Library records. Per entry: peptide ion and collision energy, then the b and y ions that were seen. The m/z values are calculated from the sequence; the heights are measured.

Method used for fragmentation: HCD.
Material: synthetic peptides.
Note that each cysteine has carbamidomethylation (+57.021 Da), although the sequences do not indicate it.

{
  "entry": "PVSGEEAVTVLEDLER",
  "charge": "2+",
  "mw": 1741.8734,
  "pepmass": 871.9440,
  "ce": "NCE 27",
  "moz": [974.515, 1546.760, 1073.584, 1144.621, 774.399, 1273.663, 197.128, 670.304, 769.373, 873.468, 284.160, 599.267, 470.225, 661.315, 1459.728, 175.119, 532.273, 417.246, 870.420, 1402.706, 773.883, 341.182, 823.418, 1645.828, 1326.642, 969.489, 1082.573],
  "rel_int": [100, 97, 57, 46, 46, 43, 39, 37, 36, 32, 28, 27, 25, 22, 21, 20, 13, 12, 12, 9, 6, 6, 6, 6, 4, 3, 2],
  "ann": ["y8+", "y14+", "y9+", "y10+", "y6+", "y11+", "b2+", "b7+", "b8+", "y7+", "b3+", "b6+", "b5+", "y5+", "y13+", "y1+", "y4+", "y3+", "b9+", "y12+", "y14++", "b4+", "y15++", "y15+", "b13+", "b10+", "b11+"]
}

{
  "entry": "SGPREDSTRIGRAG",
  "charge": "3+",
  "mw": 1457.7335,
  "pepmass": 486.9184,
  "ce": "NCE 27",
  "moz": [409.236, 642.284, 466.749, 473.283, 493.736, 360.199, 531.270, 527.257, 147.076, 145.061, 729.316, 365.720, 315.196, 578.789, 365.162, 237.145],
  "rel_int": [100, 45, 12, 10, 7, 7, 4, 4, 3, 2, 2, 2, 1, 1, 1, 1],
  "ann": ["y8++", "b6+", "y9++", "y5+", "b9++", "y4+", "y10++", "b5+", "y2+", "b2+", "b7+", "y7++", "y6++", "b11++", "b7++", "y5++"]
}

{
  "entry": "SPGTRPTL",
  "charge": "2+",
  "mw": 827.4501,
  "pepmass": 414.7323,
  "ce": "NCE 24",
  "moz": [371.216, 644.373, 185.092, 587.351, 741.425, 349.185, 499.262, 486.303, 330.202, 242.114, 132.102, 697.363, 343.161, 322.690, 233.150, 298.661, 596.315, 294.179, 250.135],
  "rel_int": [100, 51, 15, 6, 4, 3, 3, 3, 3, 2, 2, 2, 1, 1, 1, 1, 1, 1, 1],
  "ann": ["y7++", "y6+", "b2+", "y5+", "y7+", "b7++", "b5+", "y4+", "y3+", "b3+", "y1+", "b7+", "b4+", "y6++", "y2+", "b6++", "b6+", "y5++", "b5++"]
}

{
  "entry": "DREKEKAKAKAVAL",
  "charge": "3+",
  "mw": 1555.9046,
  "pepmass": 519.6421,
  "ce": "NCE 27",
  "moz": [677.894, 713.412, 203.139, 393.709, 493.275, 658.315, 628.359, 132.102, 429.227, 450.305, 700.472],
  "rel_int": [100, 41, 40, 34, 23, 18, 17, 17, 14, 13, 9],
  "ann": ["b12++", "b13++", "y2+", "b6++", "b8++", "b5+", "b11++", "y1+", "b7++", "y9++", "y7+"]
}

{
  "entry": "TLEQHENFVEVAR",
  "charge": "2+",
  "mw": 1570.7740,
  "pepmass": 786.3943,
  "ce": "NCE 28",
  "moz": [1100.548, 963.489, 550.778, 834.447, 679.328, 215.139, 1228.607, 609.299, 1357.650, 175.119, 738.342, 345.224, 614.807, 474.267, 720.404, 344.182, 246.156, 573.336, 735.870, 999.453, 1227.564, 472.240, 1098.521, 1326.632, 1397.670, 852.385],
  "rel_int": [100, 90, 66, 61, 57, 36, 31, 27, 25, 25, 24, 24, 22, 21, 20, 20, 18, 16, 16, 12, 12, 10, 10, 9, 6, 5],
  "ann": ["y9+", "y8+", "y9++", "y7+", "y11++", "b2+", "y10+", "b5+", "y11+", "y1+", "b6+", "y3+", "y10++", "y4+", "y6+", "b3+", "y2+", "y5+", "y12++", "b8+", "b10+", "b4+", "b9+", "b11+", "b12+", "b7+"]
}

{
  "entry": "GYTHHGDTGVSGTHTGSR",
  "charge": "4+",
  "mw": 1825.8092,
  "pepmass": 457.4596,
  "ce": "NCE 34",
  "moz": [420.220, 401.694, 684.816, 802.380, 557.279, 319.172, 456.880, 279.143, 536.249, 715.348, 530.263, 502.566, 479.739, 451.228, 384.657, 358.178, 616.287, 221.092, 329.667, 926.375, 463.691, 658.327, 175.119, 958.470, 585.252, 596.258, 513.225, 435.180, 901.449],
  "rel_int": [100, 97, 69, 64, 44, 43, 40, 39, 38, 35, 32, 27, 26, 25, 24, 22, 21, 18, 16, 16, 15, 13, 12, 10, 9, 7, 7, 6, 6],
  "ann": ["y4+", "y8++", "y14++", "y8+", "y5+", "y3+", "y14+++", "y5++", "y16+++", "y7+", "y11++", "y15+++", "y10++", "y9++", "b7++", "y7++", "y13++", "b2+", "y6++", "b9+", "b9++", "y6+", "y1+", "y10+", "b12++", "b5+", "b10++", "b8++", "y9+"]
}

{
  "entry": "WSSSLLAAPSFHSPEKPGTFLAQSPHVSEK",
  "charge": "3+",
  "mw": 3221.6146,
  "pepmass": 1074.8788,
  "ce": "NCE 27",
  "moz": [1204.106, 1239.624, 1275.143, 1497.770, 696.367, 982.495, 926.484, 1331.685, 363.187, 783.400, 911.458, 816.425, 674.351, 749.388, 745.388, 1851.960, 274.119, 1095.579, 1431.743, 970.000, 813.436, 561.267, 1284.637, 1371.669],
  "rel_int": [100, 55, 52, 43, 37, 34, 31, 27, 27, 24, 23, 23, 23, 23, 15, 15, 14, 14, 13, 12, 11, 11, 10, 10],
  "ann": ["y22++", "y23++", "y24++", "y14+", "y6+", "y9+", "y17++", "y25++", "y3+", "y7+", "y8+", "b8+", "b6+", "y14++", "b7+", "y17+", "b2+", "y10+", "y27++", "y18++", "y15++", "b5+", "b12+", "b13+"]
}

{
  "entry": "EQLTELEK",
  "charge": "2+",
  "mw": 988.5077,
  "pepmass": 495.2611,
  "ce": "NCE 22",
  "moz": [619.330, 732.414, 518.282, 389.239, 258.108, 147.113, 366.711, 276.155, 430.740, 371.193, 310.169, 860.472, 472.240],
  "rel_int": [100, 82, 47, 25, 17, 15, 14, 13, 3, 3, 1, 1, 1],
  "ann": ["y5+", "y6+", "y4+", "y3+", "b2+", "y1+", "y6++", "y2+", "y7++", "b3+", "y5++", "y7+", "b4+"]
}

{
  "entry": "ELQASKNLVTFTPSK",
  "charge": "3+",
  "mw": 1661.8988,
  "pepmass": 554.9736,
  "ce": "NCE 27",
  "moz": [680.361, 331.198, 710.893, 646.864, 779.430, 884.484, 579.314, 432.245, 771.400, 611.346, 243.134, 340.684, 567.830, 1006.557, 371.193, 442.745, 657.357, 234.145, 892.514, 983.552, 390.219, 386.203, 529.262, 147.113],
  "rel_int": [100, 33, 20, 19, 18, 17, 16, 15, 12, 7, 5, 5, 4, 4, 4, 3, 2, 1, 1, 1, 1, 1, 1, 1],
  "ann": ["y6+", "y3+", "y13++", "y12++", "y7+", "b8+", "y5+", "y4+", "b7+", "y11++", "b2+", "y6++", "y10++", "y9+", "b3+", "b8++", "b6+", "y2+", "y8+", "b9+", "y7++", "b7++", "b5+", "y1+"]
}

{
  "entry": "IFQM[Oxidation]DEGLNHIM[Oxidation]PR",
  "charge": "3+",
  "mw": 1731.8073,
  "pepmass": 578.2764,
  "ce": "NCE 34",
  "moz": [272.172, 672.805, 419.207, 599.288, 532.291, 477.253, 669.350, 261.160, 541.774, 783.393, 335.179, 953.499, 810.369, 392.200, 736.835, 175.119, 1197.568, 389.218, 1082.541, 448.742, 1344.604, 536.254, 1201.531, 837.345, 266.649, 731.329],
  "rel_int": [100, 85, 80, 80, 72, 61, 55, 51, 49, 44, 28, 27, 26, 25, 24, 18, 17, 15, 11, 8, 3, 3, 3, 2, 1, 1],
  "ann": ["y2+", "y11++", "y3+", "y10++", "y4+", "y8++", "y5+", "b2+", "y9++", "y6+", "y5++", "y8+", "y13++", "y6++", "y12++", "y1+", "y10+", "b3+", "y9+", "y7++", "y11+", "b4+", "b10+", "b7+", "y4++", "b12++"]
}

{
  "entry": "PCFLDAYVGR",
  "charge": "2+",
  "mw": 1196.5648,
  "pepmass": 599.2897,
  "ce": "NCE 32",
  "moz": [258.091, 940.489, 565.309, 680.336, 793.420, 1100.519, 405.159, 175.119, 494.272, 232.140, 518.243, 633.270, 331.209, 550.763, 397.214],
  "rel_int": [100, 99, 57, 55, 55, 44, 39, 27, 17, 13, 10, 8, 8, 7, 2],
  "ann": ["b2+", "y8+", "y5+", "y6+", "y7+", "y9+", "b3+", "y1+", "y4+", "y2+", "b4+", "b5+", "y3+", "y9++", "y7++"]
}

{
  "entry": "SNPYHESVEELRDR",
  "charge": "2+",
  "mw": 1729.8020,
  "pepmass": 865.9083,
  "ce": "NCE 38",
  "moz": [175.119, 202.082, 765.371, 635.313, 299.135, 1003.517, 728.300, 1556.698, 688.374, 502.262, 716.844, 1132.559, 1269.618],
  "rel_int": [100, 73, 52, 35, 27, 21, 17, 16, 15, 13, 12, 11, 10],
  "ann": ["y1+", "b2+", "y12++", "y10++", "b3+", "y8+", "b6+", "b13+", "y5+", "y8++", "y11++", "y9+", "y10+"]
}